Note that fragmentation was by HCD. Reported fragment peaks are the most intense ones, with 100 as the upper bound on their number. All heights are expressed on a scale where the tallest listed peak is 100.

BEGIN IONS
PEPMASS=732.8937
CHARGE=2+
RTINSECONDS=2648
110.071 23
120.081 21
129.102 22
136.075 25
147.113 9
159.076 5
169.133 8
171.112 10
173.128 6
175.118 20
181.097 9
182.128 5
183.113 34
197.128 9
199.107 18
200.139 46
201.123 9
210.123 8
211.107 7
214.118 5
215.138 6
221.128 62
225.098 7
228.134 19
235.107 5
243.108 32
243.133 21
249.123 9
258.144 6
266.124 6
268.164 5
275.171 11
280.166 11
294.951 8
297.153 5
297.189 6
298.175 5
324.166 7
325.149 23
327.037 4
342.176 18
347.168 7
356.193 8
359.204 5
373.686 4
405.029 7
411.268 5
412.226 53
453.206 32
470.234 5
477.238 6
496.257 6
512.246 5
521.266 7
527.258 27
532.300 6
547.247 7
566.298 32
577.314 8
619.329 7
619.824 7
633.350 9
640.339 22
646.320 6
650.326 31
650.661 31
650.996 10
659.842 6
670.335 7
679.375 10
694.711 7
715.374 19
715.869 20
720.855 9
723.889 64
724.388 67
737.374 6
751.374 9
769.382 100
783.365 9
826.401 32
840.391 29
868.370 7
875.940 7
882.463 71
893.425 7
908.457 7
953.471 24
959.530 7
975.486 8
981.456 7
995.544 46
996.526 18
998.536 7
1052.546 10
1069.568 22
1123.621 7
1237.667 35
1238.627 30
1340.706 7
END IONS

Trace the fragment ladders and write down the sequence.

Precursor m/z = 732.8937, charge = 2+, neutral mass = 1463.773 Da.

The y ions, taken from the C-terminus, build up from water plus a proton (19.018):
y1 147.113: +128.095 = K
y2 275.171: +128.058 = Q
y3 412.226: +137.055 = H
y4 527.258: +115.032 = D
y5 640.339: +113.081 = L/I
y6 769.382: +129.043 = E
y7 882.463: +113.081 = L/I
y8 995.544: +113.081 = L/I
y9 1123.621: +128.077 = Q
y10 1237.667: +114.046 = N
Gap between the last y ion and the whole peptide (MH+): 227.11 = maybe L/I + N, or Q + V; order not shown

b ladder as read from the N-terminus, with a proton (1.007) as the base:
b2 228.134: +227.127 = maybe A + R, or L/I + N, or Q + V; order not shown
b3 342.176: +114.042 = N
b4 470.234: +128.058 = Q

So far the sequence reads <227.127>NQLLELDHQK, with masses in place of the unread parts. L is written for L/I.

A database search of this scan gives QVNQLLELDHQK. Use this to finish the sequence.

227.127: QV, 227.127 by calculation
Its calculated mass is 1463.773 Da, and the precursor gives 1463.773.

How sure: near certain
Matched peaks:
- immonium H, 110.071
- y1-H2O, 129.102
- y1, 147.113
- a2, 200.139
- b2-H2O, 210.123
- b2-NH3, 211.107
- int VN, 214.118
- int LE-CO, 215.138
- b2, 228.134
- int NQ, 243.108
- int LE, 243.133
- y2-NH3, 258.144
- int HQ, 266.124
- y2, 275.171
- b3-H2O, 324.166
- b3-NH3, 325.149
- b3, 342.176
- int NQL, 356.193
- y3, 412.226
- b4-NH3, 453.206
- b4, 470.234
- y4, 527.258
- b5-NH3, 566.298
- y10++, 619.329
- y10++ M+1, 619.824
- y5, 640.339
- b11++, 659.842
- b6-NH3, 679.375
- precursor-H2O++, 723.889
- precursor-NH3++, 724.388
- y6-H2O, 751.374
- y6, 769.382
- y7, 882.463
- y8, 995.544
- y9, 1123.621
- y10, 1237.667